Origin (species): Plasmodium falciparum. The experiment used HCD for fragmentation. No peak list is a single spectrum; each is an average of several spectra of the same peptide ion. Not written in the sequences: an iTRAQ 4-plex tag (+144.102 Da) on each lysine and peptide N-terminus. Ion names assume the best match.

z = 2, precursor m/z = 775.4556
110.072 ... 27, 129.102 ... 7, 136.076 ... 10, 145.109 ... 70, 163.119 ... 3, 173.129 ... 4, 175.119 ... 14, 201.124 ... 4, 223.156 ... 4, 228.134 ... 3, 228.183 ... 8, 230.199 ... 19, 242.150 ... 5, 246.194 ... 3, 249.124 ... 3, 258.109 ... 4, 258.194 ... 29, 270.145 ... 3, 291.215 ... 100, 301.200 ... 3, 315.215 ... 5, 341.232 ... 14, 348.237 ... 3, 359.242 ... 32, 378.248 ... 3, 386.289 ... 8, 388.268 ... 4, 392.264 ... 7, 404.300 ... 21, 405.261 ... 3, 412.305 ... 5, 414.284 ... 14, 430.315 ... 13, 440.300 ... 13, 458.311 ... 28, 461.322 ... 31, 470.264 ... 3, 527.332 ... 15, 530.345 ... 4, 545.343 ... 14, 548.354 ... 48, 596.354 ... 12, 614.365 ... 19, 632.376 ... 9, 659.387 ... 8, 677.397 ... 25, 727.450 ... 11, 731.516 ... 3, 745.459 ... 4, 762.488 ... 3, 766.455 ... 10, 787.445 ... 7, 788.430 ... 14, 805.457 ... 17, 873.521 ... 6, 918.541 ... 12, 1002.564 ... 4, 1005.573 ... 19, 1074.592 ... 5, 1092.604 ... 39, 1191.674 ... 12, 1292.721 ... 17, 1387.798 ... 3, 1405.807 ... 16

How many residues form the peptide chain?
Residues: 12.

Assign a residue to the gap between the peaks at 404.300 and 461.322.
The separation is 57.022, consistent with glycine (G) at residue mass 57.021.

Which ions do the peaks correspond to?
145.109 tag ion | 173.129 int(TV-CO) | 201.124 int(TV) | 230.199 a(1) | 242.150 int(LQ) | 258.109 int(QE) | 258.194 b(1) | 291.215 y(1) | 341.232 b(2)-H2O | 359.242 b(2) | 386.289 y(2)-H2O | 404.300 y(2) | 430.315 a(3) | 440.300 b(3)-H2O | 458.311 b(3) | 461.322 y(3) | 527.332 b(4)-H2O | 530.345 y(4)-H2O | 545.343 b(4) | 548.354 y(4) | 614.365 b(5)-H2O | 632.376 b(5) | 659.387 y(5)-H2O | 677.397 y(5) | 727.450 b(6)-H2O | 745.459 b(6) | 766.455 prec-H2O^2+ | 787.445 y(6)-H2O | 788.430 y(6)-NH3 | 805.457 y(6) | 873.521 b(7) | 918.541 y(7) | 1002.564 b(8) | 1005.573 y(8) | 1074.592 y(9)-H2O | 1092.604 y(9) | 1191.674 y(10) | 1292.721 y(11)

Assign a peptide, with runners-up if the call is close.
LTVSSLQESGLK (99%)

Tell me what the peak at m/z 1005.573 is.
The ion observed at m/z 1005.573 is y(8). It represents the last 8 residues (SLQESGLK), charge 1+.

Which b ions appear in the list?
b1, b2, b3, b4, b5, b6, b7 and b8.